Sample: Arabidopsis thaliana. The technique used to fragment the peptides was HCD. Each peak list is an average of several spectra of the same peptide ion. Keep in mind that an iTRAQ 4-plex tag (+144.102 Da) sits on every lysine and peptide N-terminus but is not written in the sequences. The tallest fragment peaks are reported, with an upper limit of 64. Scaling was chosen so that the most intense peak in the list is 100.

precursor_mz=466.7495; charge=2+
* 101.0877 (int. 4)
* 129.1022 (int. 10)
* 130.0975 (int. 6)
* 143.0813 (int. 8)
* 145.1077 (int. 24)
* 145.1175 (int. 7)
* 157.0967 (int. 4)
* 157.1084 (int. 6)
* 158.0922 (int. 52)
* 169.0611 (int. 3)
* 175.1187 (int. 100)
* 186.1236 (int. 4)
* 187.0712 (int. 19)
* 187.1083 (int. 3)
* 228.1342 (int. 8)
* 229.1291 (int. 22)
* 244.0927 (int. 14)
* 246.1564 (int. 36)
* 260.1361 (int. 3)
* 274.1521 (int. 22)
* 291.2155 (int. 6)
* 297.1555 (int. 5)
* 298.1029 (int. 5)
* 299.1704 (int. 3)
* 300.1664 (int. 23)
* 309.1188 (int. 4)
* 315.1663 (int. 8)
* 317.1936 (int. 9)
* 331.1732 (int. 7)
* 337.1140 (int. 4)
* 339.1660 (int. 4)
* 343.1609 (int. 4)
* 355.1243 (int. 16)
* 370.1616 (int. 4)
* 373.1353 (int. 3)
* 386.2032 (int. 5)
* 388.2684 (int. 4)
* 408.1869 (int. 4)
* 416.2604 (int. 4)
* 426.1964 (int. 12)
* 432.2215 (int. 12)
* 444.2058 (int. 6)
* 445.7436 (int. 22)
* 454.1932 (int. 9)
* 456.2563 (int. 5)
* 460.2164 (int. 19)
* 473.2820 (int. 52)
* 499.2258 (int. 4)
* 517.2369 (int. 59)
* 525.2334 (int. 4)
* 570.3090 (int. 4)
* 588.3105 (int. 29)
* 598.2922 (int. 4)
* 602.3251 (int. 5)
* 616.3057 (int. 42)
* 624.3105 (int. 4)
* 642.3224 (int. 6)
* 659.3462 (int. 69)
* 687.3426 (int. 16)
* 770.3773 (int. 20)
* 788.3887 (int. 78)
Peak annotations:
y1	175.1187
y7	659.3462
b4	517.2369
y5	473.2820
y1-NH3	158.0922
b5	616.3057
y2	246.1564
a5	588.3105
cleaved tag	145.1077
y3-NH3	300.1664
b1	274.1521
y2-NH3	229.1291
int. GE	187.0712
b3	460.2164
b6	687.3426
int. GEG	244.0927
a3	432.2215
int. GV-CO	129.1022
y3	317.1936
int. GVA	228.1342
int. AA	143.0813
b2	331.1732
y1-H2O	157.1084
y7-NH3	642.3224
y6	602.3251
y5-NH3	456.2563
int. GV	157.0967
y4	416.2604
b5-H2O	598.2922
int. GEGV	343.1609
b4-H2O	499.2258
int. GE-H2O	169.0611
int. GVAA	299.1704
Rank 1: EGEGVAAR (99%)
Chemical formula: C35[13C]3H65N12[15N]O14 | Calculated mass: 931.4845 Da